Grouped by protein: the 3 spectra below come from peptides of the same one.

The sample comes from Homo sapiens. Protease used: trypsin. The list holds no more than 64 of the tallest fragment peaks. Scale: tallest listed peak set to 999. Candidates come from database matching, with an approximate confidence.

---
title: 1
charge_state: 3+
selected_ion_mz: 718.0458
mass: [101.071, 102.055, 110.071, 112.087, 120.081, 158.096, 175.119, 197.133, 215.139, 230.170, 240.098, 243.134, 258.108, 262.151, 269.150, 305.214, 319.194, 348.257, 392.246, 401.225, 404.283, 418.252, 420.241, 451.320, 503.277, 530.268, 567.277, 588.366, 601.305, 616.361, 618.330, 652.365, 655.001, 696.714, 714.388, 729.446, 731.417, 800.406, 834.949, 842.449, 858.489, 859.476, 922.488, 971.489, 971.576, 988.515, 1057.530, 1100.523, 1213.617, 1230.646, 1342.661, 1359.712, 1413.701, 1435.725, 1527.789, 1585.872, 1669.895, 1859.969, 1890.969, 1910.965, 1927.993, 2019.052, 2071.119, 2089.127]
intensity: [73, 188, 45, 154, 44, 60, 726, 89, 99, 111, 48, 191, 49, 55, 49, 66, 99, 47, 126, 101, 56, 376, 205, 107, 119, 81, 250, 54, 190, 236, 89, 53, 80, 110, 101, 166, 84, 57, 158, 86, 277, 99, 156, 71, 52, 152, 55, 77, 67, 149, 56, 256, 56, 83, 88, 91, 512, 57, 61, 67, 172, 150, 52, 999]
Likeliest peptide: [TMTpro]-DM[Oxidation]LLELEEQLAESRR
Confidence: 99%
Alternative assignments: -
Fragment ions: imm Q = 101.07 | imm E = 102.06 | imm R-NH3 = 112.09 | y1 = 175.12 | internal LE-CO = 215.14 | internal EQ-H2O = 240.10 | internal LE = 243.13 | internal EQ = 258.11 | intact tag = 305.21 | a1 = 392.25 | y3-NH3 = 401.23 | y3 = 418.25 | b1 = 420.24 | b2-CH4SO = 503.28 | y4-NH3 = 530.27 | b2 = 567.28 | y5-NH3 = 601.31 | b3-CH4SO = 616.36 | y5 = 618.33 | a3 = 652.37 | precursor-CH4SO 3+ = 696.71 | y6-NH3 = 714.39 | b4-CH4SO = 729.45 | y6 = 731.42 | y7-NH3 = 842.45 | b5-CH4SO = 858.49 | y7 = 859.48 | b5 = 922.49 | y8-NH3 = 971.49 | b6-CH4SO = 971.58 | y8 = 988.52 | y10-NH3 = 1213.62 | y10 = 1230.65 | y11-NH3 = 1342.66

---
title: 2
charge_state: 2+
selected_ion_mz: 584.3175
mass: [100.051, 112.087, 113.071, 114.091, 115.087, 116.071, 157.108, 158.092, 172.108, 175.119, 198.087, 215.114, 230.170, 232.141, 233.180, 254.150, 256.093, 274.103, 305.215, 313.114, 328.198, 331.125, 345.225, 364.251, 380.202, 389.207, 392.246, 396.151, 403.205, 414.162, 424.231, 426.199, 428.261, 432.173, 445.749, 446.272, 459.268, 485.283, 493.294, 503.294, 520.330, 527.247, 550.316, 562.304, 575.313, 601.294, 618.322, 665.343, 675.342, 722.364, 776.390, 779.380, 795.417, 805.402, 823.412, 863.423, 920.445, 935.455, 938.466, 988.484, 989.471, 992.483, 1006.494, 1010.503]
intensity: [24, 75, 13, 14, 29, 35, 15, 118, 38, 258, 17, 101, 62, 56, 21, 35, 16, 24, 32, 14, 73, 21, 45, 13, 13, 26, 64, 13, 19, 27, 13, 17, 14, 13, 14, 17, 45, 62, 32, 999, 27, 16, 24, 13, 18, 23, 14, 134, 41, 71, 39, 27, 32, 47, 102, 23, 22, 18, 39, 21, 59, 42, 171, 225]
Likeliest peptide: [TMTpro]-STGDGTLGR
Confidence: 99%
Alternative assignments: -
Fragment ions: imm R-NH3 = 112.09 | y1-H2O = 157.11 | y1-NH3 = 158.09 | y1 = 175.12 | y2-NH3 = 215.11 | y2 = 232.14 | internal TGD-H2O = 256.09 | internal TGD = 274.10 | intact tag = 305.22 | y3-NH3 = 328.20 | internal TGDG = 331.13 | y3 = 345.23 | a1 = 364.25 | b1 = 392.25 | y4-H2O = 428.26 | y4 = 446.27 | y5-H2O = 485.28 | b2 = 493.29 | y5 = 503.29 | b3 = 550.32 | precursor-H2O 2+ = 575.31 | y6-NH3 = 601.29 | y6 = 618.32 | b4 = 665.34 | y7 = 675.34 | b5 = 722.36 | y8 = 776.39 | a6 = 795.42 | b6-H2O = 805.40 | b6 = 823.41

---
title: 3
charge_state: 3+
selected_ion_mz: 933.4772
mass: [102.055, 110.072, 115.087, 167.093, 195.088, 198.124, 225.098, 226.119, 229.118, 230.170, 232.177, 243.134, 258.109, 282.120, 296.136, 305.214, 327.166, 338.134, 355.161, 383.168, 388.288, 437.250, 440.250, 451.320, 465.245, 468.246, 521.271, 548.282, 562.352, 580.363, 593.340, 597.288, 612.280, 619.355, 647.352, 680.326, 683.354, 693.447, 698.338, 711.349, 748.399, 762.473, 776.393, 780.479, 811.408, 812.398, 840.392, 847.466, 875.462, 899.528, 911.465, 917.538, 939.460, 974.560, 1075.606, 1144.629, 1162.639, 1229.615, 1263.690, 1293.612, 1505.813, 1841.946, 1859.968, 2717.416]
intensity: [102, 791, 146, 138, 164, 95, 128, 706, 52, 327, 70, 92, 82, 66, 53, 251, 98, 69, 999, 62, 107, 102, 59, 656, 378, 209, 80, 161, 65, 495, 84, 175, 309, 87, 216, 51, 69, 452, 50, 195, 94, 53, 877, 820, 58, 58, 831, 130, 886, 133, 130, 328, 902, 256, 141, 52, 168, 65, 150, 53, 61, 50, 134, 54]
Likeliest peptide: [TMTpro]-C[Carbamidomethyl]M[Oxidation]VEVPQELETSTGHSLEK[TMTpro]
Confidence: 99%
Alternative assignments: -
Fragment ions: imm E = 102.06 | imm H = 110.07 | internal GH-CO = 167.09 | internal GH = 195.09 | internal PQ-CO = 198.12 | internal HS = 225.10 | internal PQ = 226.12 | internal VE = 229.12 | internal EL = 243.13 | internal QE = 258.11 | internal GHS = 282.12 | internal TGH = 296.14 | intact tag = 305.21 | internal PQE = 355.16 | internal STGH = 383.17 | a1 = 437.25 | y1 = 451.32 | b1 = 465.25 | internal PQEL = 468.25 | b2-CH4SO = 548.28 | y2-H2O = 562.35 | y2 = 580.36 | internal PQELE = 597.29 | b2 = 612.28 | b3-CH4SO = 647.35 | a3 = 683.35 | y3 = 693.45 | internal PQELET = 698.34 | b3 = 711.35 | y4-H2O = 762.47 | b4-CH4SO = 776.39 | y4 = 780.48 | a4 = 812.40 | b4 = 840.39 | b5-CH4SO = 875.46 | y5-H2O = 899.53 | a5 = 911.47 | y5 = 917.54 | b5 = 939.46 | y6 = 974.56 | y7 = 1075.61 | y8-H2O = 1144.63 | y8 = 1162.64 | b8-CH4SO = 1229.62 | y9 = 1263.69 | b8 = 1293.61 | y11 = 1505.81 | y14-H2O = 1841.95 | y14 = 1859.97

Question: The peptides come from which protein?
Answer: Leucine-rich repeat flightless-interacting protein 1 (LRRFIP1, Q32MZ4).

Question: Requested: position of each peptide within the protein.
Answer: DMLLELEEQLAESRR (197-211), STGDGTLGR (290-298), CMVEVPQELETSTGHSLEK (456-474).

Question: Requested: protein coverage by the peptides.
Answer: Coverage: 43 of 808 residues, 5%.